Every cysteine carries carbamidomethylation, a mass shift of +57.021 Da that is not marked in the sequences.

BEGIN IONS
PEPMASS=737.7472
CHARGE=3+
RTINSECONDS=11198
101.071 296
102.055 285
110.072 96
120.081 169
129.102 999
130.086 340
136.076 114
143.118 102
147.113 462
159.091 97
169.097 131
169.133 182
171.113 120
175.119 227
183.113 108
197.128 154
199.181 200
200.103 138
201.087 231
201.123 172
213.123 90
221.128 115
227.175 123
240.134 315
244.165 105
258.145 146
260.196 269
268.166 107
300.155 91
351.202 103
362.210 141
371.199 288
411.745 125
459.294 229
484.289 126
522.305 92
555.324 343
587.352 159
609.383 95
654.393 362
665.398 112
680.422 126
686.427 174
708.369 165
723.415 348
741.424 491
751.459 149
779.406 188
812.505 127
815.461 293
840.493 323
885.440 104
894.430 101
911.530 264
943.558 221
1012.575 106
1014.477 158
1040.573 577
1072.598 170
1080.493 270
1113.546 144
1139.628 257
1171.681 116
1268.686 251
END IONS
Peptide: RVDLAVSVAEVEKEVQAQLK
Est. probability: 99%
Mods: none | Chemical formula: C96H167N27O32 | Monoisotopic mass: 2210.2270 Da | Error: -3.3 ppm | Cleavages seen: 15 of 19 | Source protein: Trigger factor (tig, Q7WK84) | Residues: 14-33 | Protein's organism: Bordetella bronchiseptica | Precursor neutral mass: 2210.220 Da | Residues the ladder does not order: R1-D3, E14-V15, A17-Q18
Assignments:
129.10 → y1-H2O
1040.57 → b10
741.42 → b7
147.11 → y1
654.39 → b6
723.42 → b7-H2O
555.32 → b5
130.09 → y1-NH3
840.49 → b8
240.13 → internal EK-H2O
101.07 → immonium Q
815.46 → y7
371.20 → b3
102.06 → immonium E
260.20 → y2
911.53 → b9
1268.69 → b12
201.09 → internal AE
459.29 → y4
943.56 → y8
1072.60 → y9
120.08 → b2-NH3(2+)
587.35 → y5
258.15 → internal EK
362.21 → b7-H2O(2+)
200.10 → internal QA
484.29 → b4
411.75 → b8-H2O(2+)
171.11 → internal AV
1012.58 → a10
143.12 → internal AV-CO
300.16 → internal DLA

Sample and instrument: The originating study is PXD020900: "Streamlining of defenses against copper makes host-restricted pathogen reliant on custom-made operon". Species sampled: Bordetella bronchiseptica. Sample details: material: cells; medium: Stainer-Scholte medium. The enzyme used for digestion was trypsin. Instrument of acquisition: Q Exactive.